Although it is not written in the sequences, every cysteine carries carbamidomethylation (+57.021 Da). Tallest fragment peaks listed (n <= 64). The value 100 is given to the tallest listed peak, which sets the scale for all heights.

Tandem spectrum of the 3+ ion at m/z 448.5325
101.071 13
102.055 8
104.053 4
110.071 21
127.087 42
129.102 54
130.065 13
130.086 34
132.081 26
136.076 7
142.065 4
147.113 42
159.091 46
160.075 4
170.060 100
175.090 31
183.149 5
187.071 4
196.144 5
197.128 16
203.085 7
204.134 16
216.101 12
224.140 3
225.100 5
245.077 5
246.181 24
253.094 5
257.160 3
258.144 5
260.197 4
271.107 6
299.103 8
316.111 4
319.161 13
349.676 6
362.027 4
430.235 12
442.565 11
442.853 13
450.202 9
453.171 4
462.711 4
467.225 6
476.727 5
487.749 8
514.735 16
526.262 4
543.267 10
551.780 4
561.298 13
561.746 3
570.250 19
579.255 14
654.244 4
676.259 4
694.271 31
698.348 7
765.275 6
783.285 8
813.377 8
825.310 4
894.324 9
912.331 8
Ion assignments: 101.071 imm. Q; 102.055 imm. E; 110.071 imm. H; 129.102 y1-H2O; 130.086 y1-NH3; 147.113 y1; 159.091 imm. W; 246.181 y2; 349.676 y6^2+; 442.853 p-NH3^3+; 453.171 HGEE internal; 462.711 y8-NH3^2+; 514.735 y9^2+; 570.250 y10-H2O^2+; 579.255 y10^2+; 698.348 y6; 813.377 y7
Candidate: WESQDHGEEVK (99%)
PTMs: none; Elemental formula: C57H82N16O22; Theoretical neutral mass: 1342.5790 Da; Explained intensity: 39%; Source protein: Histone-lysine N-methyltransferase NSD3 (NSD3, Q9BZ95); Location: 1426-1436; Measured neutral mass: 1342.576 Da; Order not fixed by the main ion series: S3-Q4, H6-E9

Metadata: Sample origin: Homo sapiens. Sample details: method: Q Exactive, LC-MS/MS. Enzyme used for proteolysis: trypsin. The experiment used HCD for fragmentation.